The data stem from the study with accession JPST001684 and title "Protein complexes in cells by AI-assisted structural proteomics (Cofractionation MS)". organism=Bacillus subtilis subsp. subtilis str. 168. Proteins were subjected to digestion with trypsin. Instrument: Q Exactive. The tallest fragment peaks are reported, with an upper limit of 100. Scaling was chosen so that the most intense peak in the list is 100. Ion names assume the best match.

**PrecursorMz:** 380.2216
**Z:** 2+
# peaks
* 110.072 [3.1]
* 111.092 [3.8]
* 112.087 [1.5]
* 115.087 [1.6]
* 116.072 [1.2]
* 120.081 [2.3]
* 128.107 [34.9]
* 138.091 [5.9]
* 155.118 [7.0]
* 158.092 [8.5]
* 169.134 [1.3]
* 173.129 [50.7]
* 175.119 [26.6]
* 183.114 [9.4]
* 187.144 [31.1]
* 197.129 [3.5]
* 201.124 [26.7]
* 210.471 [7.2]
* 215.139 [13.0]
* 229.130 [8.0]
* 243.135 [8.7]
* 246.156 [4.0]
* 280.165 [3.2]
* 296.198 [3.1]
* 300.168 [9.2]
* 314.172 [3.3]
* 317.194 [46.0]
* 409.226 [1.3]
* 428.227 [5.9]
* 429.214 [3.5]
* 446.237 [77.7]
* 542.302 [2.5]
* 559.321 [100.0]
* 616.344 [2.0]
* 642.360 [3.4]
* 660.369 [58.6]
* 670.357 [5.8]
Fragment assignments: imm R-NH3 = 112.087 | y1-NH3 = 158.092 | a2 = 173.129 | y1 = 175.119 | b2-H2O = 183.114 | internal TI-CO = 187.144 | internal TI-H2O = 197.129 | b2 = 201.124 | internal TI = 215.139 | y2-NH3 = 229.130 | internal IE = 243.135 | y2 = 246.156 | y5++ = 280.165 | b3-H2O = 296.198 | y3-NH3 = 300.168 | internal IEA = 314.172 | y3 = 317.194 | y4-H2O = 428.227 | y4-NH3 = 429.214 | y4 = 446.237 | y5 = 559.321 | y6-H2O = 642.360 | y6 = 660.369
Ranking:
1. VTIEAAR: high
Theoretical neutral mass: 758.4287 Da
Mass error: -0.0 ppm
Explained intensity: 86%
Cleavages seen: 6 of 6
Taxon: Bacillus subtilis
Residues the ladder does not order: none